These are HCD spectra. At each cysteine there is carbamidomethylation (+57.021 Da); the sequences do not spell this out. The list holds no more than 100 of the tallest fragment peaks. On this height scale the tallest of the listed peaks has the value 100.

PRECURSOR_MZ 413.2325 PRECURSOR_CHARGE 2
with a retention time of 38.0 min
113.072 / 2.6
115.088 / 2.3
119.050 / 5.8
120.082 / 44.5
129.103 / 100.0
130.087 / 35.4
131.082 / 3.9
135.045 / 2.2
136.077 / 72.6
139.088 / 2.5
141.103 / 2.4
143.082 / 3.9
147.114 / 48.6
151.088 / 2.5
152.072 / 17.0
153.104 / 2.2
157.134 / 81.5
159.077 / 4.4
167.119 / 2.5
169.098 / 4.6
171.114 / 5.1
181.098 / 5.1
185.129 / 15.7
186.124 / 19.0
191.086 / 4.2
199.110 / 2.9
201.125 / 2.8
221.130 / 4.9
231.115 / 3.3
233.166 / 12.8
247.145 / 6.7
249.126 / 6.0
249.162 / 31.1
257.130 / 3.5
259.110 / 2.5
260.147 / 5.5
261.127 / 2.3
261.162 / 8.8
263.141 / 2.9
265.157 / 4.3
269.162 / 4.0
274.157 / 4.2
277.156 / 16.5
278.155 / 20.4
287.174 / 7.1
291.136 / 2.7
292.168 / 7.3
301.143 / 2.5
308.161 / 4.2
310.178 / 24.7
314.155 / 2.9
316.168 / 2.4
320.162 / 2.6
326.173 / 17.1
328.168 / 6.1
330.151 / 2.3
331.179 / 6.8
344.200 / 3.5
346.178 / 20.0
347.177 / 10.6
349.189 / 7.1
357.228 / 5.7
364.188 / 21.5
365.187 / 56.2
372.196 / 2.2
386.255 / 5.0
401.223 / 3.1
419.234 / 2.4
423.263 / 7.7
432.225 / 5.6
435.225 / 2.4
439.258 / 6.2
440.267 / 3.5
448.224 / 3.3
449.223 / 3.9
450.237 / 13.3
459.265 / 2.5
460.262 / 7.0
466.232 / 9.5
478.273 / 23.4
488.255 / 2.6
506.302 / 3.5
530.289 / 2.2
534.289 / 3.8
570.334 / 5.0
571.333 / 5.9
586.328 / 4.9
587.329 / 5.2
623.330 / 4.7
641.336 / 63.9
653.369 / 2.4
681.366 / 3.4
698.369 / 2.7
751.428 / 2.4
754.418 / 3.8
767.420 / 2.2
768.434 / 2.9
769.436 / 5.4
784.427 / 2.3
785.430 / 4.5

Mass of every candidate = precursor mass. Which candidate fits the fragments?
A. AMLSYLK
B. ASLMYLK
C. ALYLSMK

(C)
A count of matched b and y ions gives 4 for A, 4 for B and 7 for C.

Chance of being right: 0.99
Identified fragments: 147.11 is y1 +K, 278.16 is y2 +M, 365.19 is y3 +S, 478.27 is y4 +L, 641.34 is y5 +Y, 754.42 is y6 +L, 185.13 is b2 +AL, 129.10 is y1-H2O, 130.09 is y1-NH3, 261.13 is y2-NH3, 347.18 is y3-H2O, 460.26 is y4-H2O, 623.33 is y5-H2O, 167.12 is b2-H2O, 157.13 is a2, 201.13 is int(LS), 249.16 is int(LY-CO), 277.16 is int(LY), 346.18 is int(YLS-H2O), 364.19 is int(YLS), 136.08 is imm Y